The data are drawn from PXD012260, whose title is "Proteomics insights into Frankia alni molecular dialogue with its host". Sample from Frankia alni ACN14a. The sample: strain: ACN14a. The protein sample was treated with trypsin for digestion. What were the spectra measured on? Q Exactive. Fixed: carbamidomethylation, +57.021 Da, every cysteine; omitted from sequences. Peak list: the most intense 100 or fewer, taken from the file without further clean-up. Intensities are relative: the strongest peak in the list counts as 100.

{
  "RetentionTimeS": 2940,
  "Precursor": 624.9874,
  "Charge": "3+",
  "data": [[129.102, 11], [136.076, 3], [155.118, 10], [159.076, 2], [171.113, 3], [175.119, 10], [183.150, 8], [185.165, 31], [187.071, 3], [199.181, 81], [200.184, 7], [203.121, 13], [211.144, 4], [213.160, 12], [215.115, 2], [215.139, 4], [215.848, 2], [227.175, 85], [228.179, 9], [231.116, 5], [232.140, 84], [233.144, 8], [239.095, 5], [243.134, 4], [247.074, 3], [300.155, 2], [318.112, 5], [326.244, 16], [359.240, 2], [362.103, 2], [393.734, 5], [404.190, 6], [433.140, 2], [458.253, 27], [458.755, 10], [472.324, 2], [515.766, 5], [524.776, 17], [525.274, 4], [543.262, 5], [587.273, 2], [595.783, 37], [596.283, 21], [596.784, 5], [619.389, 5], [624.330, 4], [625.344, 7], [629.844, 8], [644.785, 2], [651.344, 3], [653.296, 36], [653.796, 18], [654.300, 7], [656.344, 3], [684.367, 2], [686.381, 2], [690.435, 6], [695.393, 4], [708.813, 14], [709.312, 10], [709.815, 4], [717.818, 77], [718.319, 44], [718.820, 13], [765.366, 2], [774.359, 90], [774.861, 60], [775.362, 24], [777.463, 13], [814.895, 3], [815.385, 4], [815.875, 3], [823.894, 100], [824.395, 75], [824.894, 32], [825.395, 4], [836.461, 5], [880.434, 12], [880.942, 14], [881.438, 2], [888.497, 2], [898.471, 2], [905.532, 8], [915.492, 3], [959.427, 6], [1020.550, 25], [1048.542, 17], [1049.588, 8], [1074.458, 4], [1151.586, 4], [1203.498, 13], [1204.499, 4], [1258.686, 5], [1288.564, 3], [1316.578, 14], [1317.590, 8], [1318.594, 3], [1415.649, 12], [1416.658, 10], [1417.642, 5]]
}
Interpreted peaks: y(14)(2+) 823.894; y(13)(2+) 774.359; b(2) 227.175; y(2) 232.140; a(2) 199.181; y(12)(2+) 717.818; y(14)(2+) isotope 824.395; y(13)(2+) isotope 774.861; y(12)(2+) isotope 718.319; y(10)(2+) 595.783; y(11)(2+) 653.296; y(14)(2+) 2nd isotope 824.894; int. LV-28 185.165; y(8)(2+) 458.253; y(13)(2+) 2nd isotope 775.362; y(10)(2+) isotope 596.283; y(11)(2+) isotope 653.796; b(3) 326.244; y(12)-18(2+) 708.813; y(15)(2+) isotope 880.942; y(12)(2+) 2nd isotope 718.820; y(15)(2+) 880.434; int. LV 213.160; y(8)(2+) isotope 458.755; y(1) 175.119; y(12)-18(2+) isotope 709.312; b(2) isotope 228.179; y(2) isotope 233.144; y(11)(2+) 2nd isotope 654.300; a(2) isotope 200.184; y(4) 404.190; y(7)(2+) 393.734; y(10)(2+) 2nd isotope 596.784; y(5)-17 543.262; y(9)(2+) 515.766; int. IE-28 215.139; y(14)-17(2+) 815.385; y(14)(2+) 3rd isotope 825.395; y(12)-18(2+) 2nd isotope 709.815; int. IE 243.134; y(14)-18(2+) 814.895; y(6)-17 656.344; y(8) 915.492; y(11)-17 1288.564; y(10)-17(2+) 587.273; y(2)-17 215.115; y(11)-17(2+) 644.785; y(8)-17 898.471; y(15)(2+) 2nd isotope 881.438
Proposed sequence: LLVIEDCDELIRGDGR
Match confidence: 99%
Close rivals: nothing close
Chemical formula: C78H133N23O28S | Monoisotopic mass: 1871.9411 Da | Precursor error: -0.4 ppm | Matched intensity: 78% | Bond coverage: 12 of 15 | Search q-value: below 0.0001 | Source protein: ATPase (FRAAL2341, Q0RN99) | Protein's organism: Frankia alni | Neutral mass: 1871.940 Da
Likely interfering peptide: VMDQSAFILAR (2+, m/z 625.83): b(2) 231.116; y(3) 359.240; y(4) 472.324; y(5) 619.389; y(7) 777.463; y(9) 1020.550; y(10) 1151.586